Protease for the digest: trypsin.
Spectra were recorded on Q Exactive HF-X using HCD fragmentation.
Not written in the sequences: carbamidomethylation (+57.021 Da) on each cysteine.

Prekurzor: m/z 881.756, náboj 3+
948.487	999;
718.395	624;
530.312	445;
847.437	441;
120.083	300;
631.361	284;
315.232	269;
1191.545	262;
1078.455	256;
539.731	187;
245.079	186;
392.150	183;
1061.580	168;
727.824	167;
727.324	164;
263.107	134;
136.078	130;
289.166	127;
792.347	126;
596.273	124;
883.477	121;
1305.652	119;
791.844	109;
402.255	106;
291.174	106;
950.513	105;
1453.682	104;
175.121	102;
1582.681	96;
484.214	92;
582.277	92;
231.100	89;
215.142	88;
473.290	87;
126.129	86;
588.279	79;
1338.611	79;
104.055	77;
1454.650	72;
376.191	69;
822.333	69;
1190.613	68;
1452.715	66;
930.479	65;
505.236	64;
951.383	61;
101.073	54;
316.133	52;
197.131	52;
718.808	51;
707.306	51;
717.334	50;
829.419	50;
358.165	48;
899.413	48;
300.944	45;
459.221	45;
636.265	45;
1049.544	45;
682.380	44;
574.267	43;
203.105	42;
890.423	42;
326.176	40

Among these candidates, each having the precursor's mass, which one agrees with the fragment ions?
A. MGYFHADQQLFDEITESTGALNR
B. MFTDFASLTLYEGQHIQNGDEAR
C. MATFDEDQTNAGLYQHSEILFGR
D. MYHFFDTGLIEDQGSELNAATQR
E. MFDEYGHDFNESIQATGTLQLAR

A fits best. For the b and y ions, the match counts are 22 for A, 1 for B, 1 for C, 1 for D and 1 for E.

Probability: 99%
Matched peaks: y_1 175.121, y_2 289.166, y_3 402.255, y_4 473.290, y_5 530.312, y_6 631.361, y_7 718.395, y_8 847.437, y_9 948.487, y_10 1061.580, y_11 1190.613, y_12 1305.652, y_13 1452.715, b_5 636.265, b_6 707.306, b_7 822.333, b_9 1078.455, b_9 2+ 539.731, b_10 1191.545, b_10 2+ 596.273, b_11 1338.611, b_12 2+ 727.324, b_13 1582.681, b_13 2+ 791.844, y_8-H2O 829.419, y_9-H2O 930.479, b_12-NH3 2+ 718.808, IT-H2O internal 197.131, TE-CO internal 203.105, IT internal 215.142, TE internal 231.100, DE internal 245.079, FD internal 263.107, DEI internal 358.165, LFD internal 376.191, FDE internal 392.150, LFDE internal 505.236, immonium Q 101.073, immonium M 104.055, immonium F 120.083, immonium Y 136.078, b_12 2+ iso1 727.824, b_13 2+ iso1 792.347